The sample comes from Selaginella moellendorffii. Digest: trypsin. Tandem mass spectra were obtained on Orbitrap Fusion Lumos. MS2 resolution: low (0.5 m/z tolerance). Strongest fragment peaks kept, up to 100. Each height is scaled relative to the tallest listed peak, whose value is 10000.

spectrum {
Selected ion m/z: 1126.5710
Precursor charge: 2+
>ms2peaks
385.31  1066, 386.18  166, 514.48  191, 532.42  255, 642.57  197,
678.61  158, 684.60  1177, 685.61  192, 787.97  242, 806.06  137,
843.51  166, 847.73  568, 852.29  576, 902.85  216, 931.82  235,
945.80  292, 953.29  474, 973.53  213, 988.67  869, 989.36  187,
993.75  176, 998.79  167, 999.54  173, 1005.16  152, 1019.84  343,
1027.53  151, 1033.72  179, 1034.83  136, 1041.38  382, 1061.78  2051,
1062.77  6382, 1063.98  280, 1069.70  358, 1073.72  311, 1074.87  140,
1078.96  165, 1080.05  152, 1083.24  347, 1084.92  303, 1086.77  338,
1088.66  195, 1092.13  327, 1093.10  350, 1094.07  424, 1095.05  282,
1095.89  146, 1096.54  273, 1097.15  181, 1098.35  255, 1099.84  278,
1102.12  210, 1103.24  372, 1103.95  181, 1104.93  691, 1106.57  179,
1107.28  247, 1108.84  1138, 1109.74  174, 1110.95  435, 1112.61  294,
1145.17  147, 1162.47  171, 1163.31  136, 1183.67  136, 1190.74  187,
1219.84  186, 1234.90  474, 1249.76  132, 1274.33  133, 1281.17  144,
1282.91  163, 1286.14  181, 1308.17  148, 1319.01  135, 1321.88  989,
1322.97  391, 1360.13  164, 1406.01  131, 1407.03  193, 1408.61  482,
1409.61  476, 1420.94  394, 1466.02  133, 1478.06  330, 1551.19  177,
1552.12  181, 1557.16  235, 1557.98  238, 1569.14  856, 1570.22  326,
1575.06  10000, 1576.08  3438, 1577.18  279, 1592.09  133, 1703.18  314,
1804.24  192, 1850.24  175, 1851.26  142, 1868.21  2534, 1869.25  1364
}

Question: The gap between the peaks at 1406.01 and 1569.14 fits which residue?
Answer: That is a gap of 163.13, so it matches tyrosine (Y) (residue mass 163.06).

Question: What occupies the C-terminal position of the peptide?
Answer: Arginine, i.e. R.

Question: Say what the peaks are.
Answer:
b5-H2O+ 532.42
y6+ 684.60
y6+ isotope 685.61
y7+ 847.73
y15++ 852.29
y16++ 902.85
b9+ 931.82
y17++ 953.29
y18++ 988.67
y10+ 1234.90
y11+ 1321.88
y11+ isotope 1322.97
b13+ 1406.01
y12+ 1420.94
y13+ 1478.06
y14-H2O+ 1557.16
b14+ 1569.14
b14+ isotope 1570.22
y14+ 1575.06
y14+ isotope 1576.08
y15+ 1703.18
b17+ 1868.21
b17+ isotope 1869.25

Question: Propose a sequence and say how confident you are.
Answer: YLATTKPGVSSNWYPSDPLR
Estimated confidence: 0.99
Other contenders: none found

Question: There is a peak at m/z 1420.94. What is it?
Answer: The signal at m/z 1420.94 is annotated y12+: the last 12 residues (VSSNWYPSDPLR), charge 1+.

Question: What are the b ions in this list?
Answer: b9, b13, b14 and b17.

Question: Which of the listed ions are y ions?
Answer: y6, y7, y10, y11, y12, y13, y14, y15, y16, y17 and y18.

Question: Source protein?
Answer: Uncharacterized protein (SELMODRAFT_270213, D8QN88), residues 73 to 92 (other genes whose proteins hold it: 1).